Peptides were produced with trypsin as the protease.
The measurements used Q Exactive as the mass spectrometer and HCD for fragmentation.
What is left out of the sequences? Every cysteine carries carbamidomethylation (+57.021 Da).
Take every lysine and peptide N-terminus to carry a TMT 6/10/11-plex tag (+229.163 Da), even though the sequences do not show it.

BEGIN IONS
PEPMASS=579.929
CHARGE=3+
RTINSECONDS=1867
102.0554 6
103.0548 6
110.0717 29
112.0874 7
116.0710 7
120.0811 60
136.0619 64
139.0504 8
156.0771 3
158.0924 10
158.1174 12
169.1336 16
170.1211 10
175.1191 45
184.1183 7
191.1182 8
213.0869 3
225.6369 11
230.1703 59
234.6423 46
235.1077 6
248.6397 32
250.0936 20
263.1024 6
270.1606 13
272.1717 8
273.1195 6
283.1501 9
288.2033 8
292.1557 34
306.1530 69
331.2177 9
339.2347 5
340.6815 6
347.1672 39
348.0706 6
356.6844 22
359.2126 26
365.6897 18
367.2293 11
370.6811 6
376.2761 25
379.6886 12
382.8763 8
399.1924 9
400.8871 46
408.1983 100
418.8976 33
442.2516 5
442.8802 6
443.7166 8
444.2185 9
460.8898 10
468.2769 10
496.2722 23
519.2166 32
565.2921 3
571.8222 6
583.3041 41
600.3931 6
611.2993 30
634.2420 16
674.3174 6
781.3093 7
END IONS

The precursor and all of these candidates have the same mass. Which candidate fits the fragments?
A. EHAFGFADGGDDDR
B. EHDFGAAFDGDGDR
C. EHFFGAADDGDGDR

B fits best. Matching the b and y ions to the spectrum gives 5 for A, 13 for B and 7 for C.

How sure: 0.99
Assigned peaks: 175.1191 [y1], 347.1672 [y3], 519.2166 [y5], 634.2420 [y6], 781.3093 [y7], 359.2126 [b1], 496.2722 [b2], 248.6397 [b2 2+], 611.2993 [b3], 306.1530 [b3 2+], 379.6886 [b4 2+], 408.1983 [b5 2+], 443.7166 [b6 2+], 158.0924 [y1-NH3], 273.1195 [y2-NH3], 370.6811 [b4-H2O 2+], 399.1924 [b5-H2O 2+], 331.2177 [a1], 468.2769 [a2], 583.3041 [a3], 235.1077 [internal DF-CO], 263.1024 [internal DF], 102.0554 [E immonium], 110.0717 [H immonium], 112.0874 [R-NH3 immonium], 120.0811 [F immonium], 230.1703 [intact tag], 444.2185 [b6 2+ 13C]